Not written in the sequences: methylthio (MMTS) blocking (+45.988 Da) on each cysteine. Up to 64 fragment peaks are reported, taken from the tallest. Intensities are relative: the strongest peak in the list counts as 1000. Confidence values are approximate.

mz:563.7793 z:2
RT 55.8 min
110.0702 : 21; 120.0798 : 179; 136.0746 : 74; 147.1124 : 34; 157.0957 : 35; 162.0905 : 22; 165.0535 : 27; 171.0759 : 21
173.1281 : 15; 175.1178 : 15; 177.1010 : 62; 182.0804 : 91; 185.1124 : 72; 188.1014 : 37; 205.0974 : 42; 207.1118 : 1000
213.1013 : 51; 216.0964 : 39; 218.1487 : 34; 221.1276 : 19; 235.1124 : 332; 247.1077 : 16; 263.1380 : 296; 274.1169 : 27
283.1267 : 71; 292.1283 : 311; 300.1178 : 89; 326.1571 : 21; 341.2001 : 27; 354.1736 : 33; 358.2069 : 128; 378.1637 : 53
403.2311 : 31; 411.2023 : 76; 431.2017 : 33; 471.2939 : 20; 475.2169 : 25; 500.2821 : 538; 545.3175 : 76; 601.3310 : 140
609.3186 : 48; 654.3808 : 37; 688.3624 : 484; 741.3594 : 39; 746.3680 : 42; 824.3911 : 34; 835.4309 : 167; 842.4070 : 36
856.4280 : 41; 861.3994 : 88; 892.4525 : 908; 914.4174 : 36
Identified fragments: 120.0798 imm F, 147.1124 y1, 177.1010 int(FG-CO), 205.0974 int(FG), 207.1118 a2, 218.1487 y2, 274.1169 b3-H2O, 292.1283 b3, 403.2311 y4, 500.2821 y5, 601.3310 y6, 688.3624 y7, 835.4309 y8, 892.4525 y9
Top hit: SFGFSTPGQAK 0.99
Molecular formula: C51H75N13O16 | Theoretical neutral mass: 1125.5455 Da | Precursor error: -1.3 ppm | Intensity explained: 64% | Backbone bonds with an ion: 8 of 10 | Observed mass: 1125.544 Da

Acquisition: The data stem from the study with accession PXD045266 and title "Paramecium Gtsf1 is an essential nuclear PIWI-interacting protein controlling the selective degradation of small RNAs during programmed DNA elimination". The sample was taken from Paramecium triaurelia. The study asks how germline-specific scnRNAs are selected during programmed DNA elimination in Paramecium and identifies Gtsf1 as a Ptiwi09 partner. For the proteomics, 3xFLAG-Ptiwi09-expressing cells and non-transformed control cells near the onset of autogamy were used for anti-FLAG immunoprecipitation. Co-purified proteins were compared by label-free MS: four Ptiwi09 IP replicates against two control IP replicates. The sample: strain: 51; material: whole cells; time: about 1.5 h before onset of autogamy; extract: anti-FLAG immunoprecipitation. Proteins were subjected to digestion with trypsin. Tandem mass spectra were obtained on LTQ Orbitrap Elite.